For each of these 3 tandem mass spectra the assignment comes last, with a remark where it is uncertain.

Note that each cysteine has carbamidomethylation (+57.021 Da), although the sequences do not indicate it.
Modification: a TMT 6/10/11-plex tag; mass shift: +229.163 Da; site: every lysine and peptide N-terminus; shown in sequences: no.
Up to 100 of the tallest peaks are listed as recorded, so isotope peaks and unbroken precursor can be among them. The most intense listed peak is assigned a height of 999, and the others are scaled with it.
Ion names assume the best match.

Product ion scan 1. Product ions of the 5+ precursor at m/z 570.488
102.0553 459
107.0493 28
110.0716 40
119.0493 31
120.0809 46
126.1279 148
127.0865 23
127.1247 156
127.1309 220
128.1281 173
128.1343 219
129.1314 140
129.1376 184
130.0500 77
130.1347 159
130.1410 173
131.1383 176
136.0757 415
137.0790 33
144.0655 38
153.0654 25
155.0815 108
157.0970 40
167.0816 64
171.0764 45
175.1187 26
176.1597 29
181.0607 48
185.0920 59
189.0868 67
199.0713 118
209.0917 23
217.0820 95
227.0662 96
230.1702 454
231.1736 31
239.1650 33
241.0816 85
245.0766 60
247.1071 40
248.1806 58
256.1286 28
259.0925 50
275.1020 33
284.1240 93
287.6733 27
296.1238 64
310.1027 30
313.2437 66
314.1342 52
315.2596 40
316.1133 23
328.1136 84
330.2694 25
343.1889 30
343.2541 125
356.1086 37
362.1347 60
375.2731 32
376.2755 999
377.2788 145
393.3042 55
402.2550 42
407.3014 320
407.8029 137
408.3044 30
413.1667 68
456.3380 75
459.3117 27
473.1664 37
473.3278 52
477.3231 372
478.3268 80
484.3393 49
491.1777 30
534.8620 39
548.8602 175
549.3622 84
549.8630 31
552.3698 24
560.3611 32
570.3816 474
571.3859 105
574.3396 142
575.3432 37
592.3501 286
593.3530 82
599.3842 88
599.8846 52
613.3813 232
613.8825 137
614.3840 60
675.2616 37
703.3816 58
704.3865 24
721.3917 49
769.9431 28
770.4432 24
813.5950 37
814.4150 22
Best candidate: no reliable match
Observed mass: 2847.404 Da

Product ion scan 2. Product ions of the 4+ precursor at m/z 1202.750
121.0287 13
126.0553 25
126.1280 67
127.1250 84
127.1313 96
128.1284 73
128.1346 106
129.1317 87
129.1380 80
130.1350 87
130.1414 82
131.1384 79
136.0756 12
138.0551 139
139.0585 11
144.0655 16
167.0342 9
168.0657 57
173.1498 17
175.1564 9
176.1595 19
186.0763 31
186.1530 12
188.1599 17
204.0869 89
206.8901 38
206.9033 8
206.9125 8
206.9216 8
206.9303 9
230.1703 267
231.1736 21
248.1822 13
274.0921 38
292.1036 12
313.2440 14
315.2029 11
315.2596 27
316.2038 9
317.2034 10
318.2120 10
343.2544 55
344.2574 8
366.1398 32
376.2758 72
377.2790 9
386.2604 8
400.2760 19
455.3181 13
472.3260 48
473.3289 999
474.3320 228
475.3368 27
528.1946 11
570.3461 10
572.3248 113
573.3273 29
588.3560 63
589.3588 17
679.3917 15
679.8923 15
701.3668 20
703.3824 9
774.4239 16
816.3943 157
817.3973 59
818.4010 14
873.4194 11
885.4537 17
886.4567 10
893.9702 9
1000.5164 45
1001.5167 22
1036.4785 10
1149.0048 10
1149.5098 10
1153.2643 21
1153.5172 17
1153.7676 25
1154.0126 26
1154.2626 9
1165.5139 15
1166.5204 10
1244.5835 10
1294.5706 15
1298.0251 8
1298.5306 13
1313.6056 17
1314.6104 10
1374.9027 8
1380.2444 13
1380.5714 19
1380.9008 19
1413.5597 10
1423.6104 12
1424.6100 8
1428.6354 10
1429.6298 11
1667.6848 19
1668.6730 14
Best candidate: unknown
Observed mass: 4806.971 Da

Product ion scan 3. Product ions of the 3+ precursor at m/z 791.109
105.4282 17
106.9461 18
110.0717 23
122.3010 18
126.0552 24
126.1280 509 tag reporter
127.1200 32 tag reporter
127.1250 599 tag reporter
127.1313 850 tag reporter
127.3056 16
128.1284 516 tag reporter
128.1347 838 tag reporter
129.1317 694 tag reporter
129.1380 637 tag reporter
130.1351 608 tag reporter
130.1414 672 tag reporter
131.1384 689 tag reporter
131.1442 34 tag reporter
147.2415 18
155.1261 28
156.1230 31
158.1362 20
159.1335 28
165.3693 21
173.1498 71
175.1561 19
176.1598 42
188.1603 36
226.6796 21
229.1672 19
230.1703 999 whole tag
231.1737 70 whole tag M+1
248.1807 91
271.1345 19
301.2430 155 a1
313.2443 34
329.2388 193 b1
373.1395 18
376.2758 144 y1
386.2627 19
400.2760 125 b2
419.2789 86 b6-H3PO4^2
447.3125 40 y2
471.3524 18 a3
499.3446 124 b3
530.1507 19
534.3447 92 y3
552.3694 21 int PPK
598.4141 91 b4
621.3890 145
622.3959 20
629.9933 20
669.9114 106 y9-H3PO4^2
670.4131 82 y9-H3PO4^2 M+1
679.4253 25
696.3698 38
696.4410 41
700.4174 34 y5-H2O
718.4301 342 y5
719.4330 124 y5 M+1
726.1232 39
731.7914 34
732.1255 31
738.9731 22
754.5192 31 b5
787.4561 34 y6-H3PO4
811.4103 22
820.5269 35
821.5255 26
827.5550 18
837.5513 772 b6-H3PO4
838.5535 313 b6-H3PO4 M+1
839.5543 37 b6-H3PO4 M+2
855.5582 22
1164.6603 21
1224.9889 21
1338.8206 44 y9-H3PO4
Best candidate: VAVVRT(+79.97)PPKS(+79.97)PSSAK
Estimated probability: 0.99
Modified residues: phosphorylation on T6 and phosphorylation on S10; Explained intensity: 90%; Observed mass: 2370.305 Da

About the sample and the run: The origin of the sample is Homo sapiens. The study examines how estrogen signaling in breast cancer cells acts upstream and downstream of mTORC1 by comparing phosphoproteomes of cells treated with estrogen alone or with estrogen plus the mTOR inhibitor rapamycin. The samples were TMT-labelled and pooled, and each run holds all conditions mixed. Note that the instrument was Q Exactive.